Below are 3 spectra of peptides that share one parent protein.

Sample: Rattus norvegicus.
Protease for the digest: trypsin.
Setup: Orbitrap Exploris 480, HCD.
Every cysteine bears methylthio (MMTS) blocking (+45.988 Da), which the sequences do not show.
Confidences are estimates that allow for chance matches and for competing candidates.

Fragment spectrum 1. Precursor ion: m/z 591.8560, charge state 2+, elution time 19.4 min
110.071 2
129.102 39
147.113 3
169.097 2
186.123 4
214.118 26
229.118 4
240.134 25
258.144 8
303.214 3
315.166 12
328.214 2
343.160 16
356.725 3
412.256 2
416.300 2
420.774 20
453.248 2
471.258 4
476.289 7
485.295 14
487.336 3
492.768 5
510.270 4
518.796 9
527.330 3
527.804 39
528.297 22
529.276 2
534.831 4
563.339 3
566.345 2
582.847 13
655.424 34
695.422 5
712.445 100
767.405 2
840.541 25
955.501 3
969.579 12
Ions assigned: 129.10 is y1-H2O, 147.11 is y1, 169.10 is internal-PA, 186.12 is a3, 214.12 is b3, 229.12 is internal-VE, 240.13 is internal-PAA, 258.14 is internal-EK, 303.21 is y2, 315.17 is a4, 328.21 is y6(2+), 343.16 is b4, 356.73 is y7(2+), 412.26 is y8-NH3(2+), 416.30 is y3, 420.77 is y8(2+), 453.25 is b5-H2O, 471.26 is b5, 476.29 is y9-H2O(2+), 485.30 is y9(2+), 487.34 is y4, 510.27 is b6-H2O, 518.80 is b11(2+), 534.83 is y10(2+), 563.34 is y11(2+), 582.85 is p-H2O(2+), 655.42 is y6, 695.42 is y7-NH3, 712.45 is y7, 767.41 is b9, 840.54 is y8, 969.58 is y9
Leading candidate: GGVEKGPAALRK
Certainty: 0.99

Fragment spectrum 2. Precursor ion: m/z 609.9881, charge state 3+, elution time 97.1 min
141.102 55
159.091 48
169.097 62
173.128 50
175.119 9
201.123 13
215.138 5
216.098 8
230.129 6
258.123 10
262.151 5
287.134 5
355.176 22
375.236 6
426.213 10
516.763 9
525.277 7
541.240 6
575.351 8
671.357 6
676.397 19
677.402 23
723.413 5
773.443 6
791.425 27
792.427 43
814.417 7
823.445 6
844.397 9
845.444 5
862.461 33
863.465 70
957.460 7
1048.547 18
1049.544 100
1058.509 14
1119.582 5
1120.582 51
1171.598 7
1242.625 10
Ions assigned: 173.13 is a2, 175.12 is y1, 201.12 is b2, 671.36 is y12(2+), 814.42 is y15(2+), 957.46 is y8, 1058.51 is y9, 1171.60 is y10, 1242.63 is y11
Leading candidate: TVNTAVALTLSCFGTKR
Certainty: 0.99

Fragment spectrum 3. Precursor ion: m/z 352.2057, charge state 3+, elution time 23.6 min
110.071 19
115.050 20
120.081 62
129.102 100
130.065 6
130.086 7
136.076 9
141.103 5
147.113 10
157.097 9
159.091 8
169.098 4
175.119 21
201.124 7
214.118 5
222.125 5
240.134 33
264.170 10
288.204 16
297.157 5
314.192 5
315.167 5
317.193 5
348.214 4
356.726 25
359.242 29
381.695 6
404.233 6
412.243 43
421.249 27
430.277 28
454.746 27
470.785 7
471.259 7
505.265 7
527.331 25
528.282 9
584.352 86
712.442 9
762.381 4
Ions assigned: 115.05 is b2, 129.10 is internal-GV-CO, 141.10 is internal-PA-CO, 157.10 is internal-GV, 169.10 is internal-PA, 175.12 is y1, 214.12 is b3, 240.13 is internal-PAA, 264.17 is y5(2+), 288.20 is y2, 297.16 is internal-GPAA, 314.19 is y9(3+), 315.17 is internal-EKG, 348.21 is y7-NH3(2+), 356.73 is y7(2+), 359.24 is y3, 412.24 is y8-H2O(2+), 421.25 is y8(2+), 430.28 is y4, 470.79 is y9(2+), 471.26 is b5, 527.33 is y5, 528.28 is b6, 584.35 is y6, 712.44 is y7
Leading candidate: GGVEKGPAALR
Certainty: 0.99

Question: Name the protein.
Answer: Arginase-1 (Arg1, P07824).

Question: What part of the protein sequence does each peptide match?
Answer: GGVEKGPAALR (22-32), GGVEKGPAALRK (22-33), TVNTAVALTLSCFGTKR (292-308).

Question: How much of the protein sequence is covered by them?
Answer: They cover 9% of the protein, 29 of its 323 residues.